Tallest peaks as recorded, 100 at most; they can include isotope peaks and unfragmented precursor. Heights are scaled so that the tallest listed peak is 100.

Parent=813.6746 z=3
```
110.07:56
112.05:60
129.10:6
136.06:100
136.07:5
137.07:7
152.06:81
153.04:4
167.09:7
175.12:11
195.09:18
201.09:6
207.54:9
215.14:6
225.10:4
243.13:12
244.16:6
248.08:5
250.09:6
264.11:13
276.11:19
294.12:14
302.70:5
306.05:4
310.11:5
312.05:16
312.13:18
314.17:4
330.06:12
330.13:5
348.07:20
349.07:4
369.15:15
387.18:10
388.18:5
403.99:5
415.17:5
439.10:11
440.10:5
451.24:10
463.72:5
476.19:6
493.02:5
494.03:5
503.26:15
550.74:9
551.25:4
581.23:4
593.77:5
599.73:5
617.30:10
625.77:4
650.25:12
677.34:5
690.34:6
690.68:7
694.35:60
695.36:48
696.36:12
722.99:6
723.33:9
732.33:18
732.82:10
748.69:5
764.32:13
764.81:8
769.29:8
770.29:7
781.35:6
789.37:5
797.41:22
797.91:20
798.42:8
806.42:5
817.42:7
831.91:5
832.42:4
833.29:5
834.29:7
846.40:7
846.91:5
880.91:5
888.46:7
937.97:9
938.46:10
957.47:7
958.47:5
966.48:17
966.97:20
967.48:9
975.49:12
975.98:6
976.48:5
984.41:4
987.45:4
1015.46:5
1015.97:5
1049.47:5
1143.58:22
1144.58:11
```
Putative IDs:
#1 SSHGPDS[Phospho]PRQS[Phospho]PASASINPSSGR [confident]
PTMs: phosphorylation on S7 and phosphorylation on S11
Chemical formula: C91H149N33O42P2
Monoisotopic mass: 2438.0013 Da
Error: +0.3 ppm
Explained intensity: 25%
Cleavages seen: 11 of 22
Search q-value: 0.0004
Taxon: Neurospora crassa
Precursor neutral mass: 2438.002 Da
Stretches of unproven order: S1-H3, P5-D6, P8-S11, P12-A13, S16-I17, P19-G22
Fragment matches: 175.12 (y1), 503.26 (y5), 617.30 (y6), 817.42 (y8), 888.46 (y9), 975.49 (y10), 1143.58 (y12), 846.40 (y16++), 312.13 (b3), 369.15 (b4), 581.23 (b6), 957.47 (y10-H2O), 797.41 (y16-H3PO4++), 880.91 (y17-H3PO4++), 1015.46 (y20-H3PO4++), 294.12 (b3-H2O), 650.25 (b7-H3PO4), 599.73 (b11-H3PO4++), 110.07 (H immonium), 797.91 (y16-H3PO4++ iso1), 846.91 (y16++ iso1), 976.48 (y10 iso1), 1015.97 (y20-H3PO4++ iso1), 1144.58 (y12 iso1)

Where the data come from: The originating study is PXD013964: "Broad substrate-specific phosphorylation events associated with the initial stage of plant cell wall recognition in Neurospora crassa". The origin of the sample is Neurospora crassa. Experimental condition: strain: FGSC 2489; genotype: wild type; medium: Vogel's salts, pre-grown on 2% sucrose; treatment: glucomannodextrins; dose: 2 mM; time: 2 minute; extract: IMAC phosphopeptide enrichment. Proteins were digested with trypsin. Instrument = Q Exactive.